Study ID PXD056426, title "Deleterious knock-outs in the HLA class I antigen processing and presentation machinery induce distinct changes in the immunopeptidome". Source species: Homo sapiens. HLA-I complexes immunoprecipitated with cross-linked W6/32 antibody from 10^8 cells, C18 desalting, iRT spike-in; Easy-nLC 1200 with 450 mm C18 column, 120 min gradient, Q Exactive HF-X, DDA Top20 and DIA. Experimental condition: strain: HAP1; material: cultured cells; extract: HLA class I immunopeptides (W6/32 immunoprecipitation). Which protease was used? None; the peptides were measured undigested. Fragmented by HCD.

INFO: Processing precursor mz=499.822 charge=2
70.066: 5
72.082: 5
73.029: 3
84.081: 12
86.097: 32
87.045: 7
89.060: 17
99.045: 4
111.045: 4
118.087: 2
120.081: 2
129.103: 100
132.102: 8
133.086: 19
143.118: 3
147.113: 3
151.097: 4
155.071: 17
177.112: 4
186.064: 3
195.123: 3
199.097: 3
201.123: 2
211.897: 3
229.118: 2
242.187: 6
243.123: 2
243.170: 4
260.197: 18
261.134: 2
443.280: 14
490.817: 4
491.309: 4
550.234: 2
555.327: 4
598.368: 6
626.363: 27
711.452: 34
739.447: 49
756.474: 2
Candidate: RLLDGALKL (confidence 0.70) / KLQQQLKI (confidence 0.20) / RVQELIKL (confidence 0.05)
The evidence is split between these peptides.
Measured neutral mass: 997.629 Da
Labelled peaks, taking the likeliest candidate: 132.102: y1, 260.197: y2, 555.327: b5, 626.363: b6, 739.447: b7, 242.187: y2-H2O, 243.170: y2-NH3, 598.368: a6, 711.452: a7, 490.817: parent-H2O(2+), 491.309: parent-NH3(2+), 201.123: LD-CO internal, 229.118: LD internal, 84.081: immonium K-NH3, 86.097: immonium L/I